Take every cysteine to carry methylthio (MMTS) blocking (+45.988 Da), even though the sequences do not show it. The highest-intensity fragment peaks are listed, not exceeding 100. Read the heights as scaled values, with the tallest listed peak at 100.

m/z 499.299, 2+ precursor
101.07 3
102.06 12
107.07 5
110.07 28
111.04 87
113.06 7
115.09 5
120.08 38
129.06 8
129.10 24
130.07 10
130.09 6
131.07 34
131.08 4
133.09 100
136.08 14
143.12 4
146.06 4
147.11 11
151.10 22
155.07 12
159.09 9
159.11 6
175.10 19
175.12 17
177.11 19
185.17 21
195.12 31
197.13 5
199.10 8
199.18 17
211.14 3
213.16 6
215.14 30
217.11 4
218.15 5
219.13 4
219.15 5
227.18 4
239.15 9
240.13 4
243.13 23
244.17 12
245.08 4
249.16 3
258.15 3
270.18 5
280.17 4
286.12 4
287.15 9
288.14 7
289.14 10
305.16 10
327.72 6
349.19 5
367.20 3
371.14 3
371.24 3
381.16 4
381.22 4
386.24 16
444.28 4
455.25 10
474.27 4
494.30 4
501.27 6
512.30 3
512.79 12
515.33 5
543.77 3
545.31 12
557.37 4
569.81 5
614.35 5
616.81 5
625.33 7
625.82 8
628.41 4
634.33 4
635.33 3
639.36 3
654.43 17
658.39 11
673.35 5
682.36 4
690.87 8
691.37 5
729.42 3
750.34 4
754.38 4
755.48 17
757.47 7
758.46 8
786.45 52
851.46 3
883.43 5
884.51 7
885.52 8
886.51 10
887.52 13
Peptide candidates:
- IETPLSLPK | 90%
Modifications: none
Bonds covered: 7 of 8
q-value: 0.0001
Protein match: Protein FMP27, mitochondrial (FMP27, Q06179)
Residues: 1044-1052
Fragment annotation: imm(E) = 102.06 | y1-H2O = 129.10 | y1-NH3 = 130.09 | y1 = 147.11 | a2 = 215.14 | b2 = 243.13 | y2 = 244.17 | y5-H2O^2 = 270.18 | y6^2 = 327.72 | y4 = 444.28 | y5 = 557.37 | y6 = 654.43 | y7 = 755.48 | y8 = 884.51

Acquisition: Organism: Saccharomyces cerevisiae. Conditions of this sample: material: mitochondria; method: Orbitrap Exploris 480, DDA positive mode. The enzyme used for digestion was trypsin.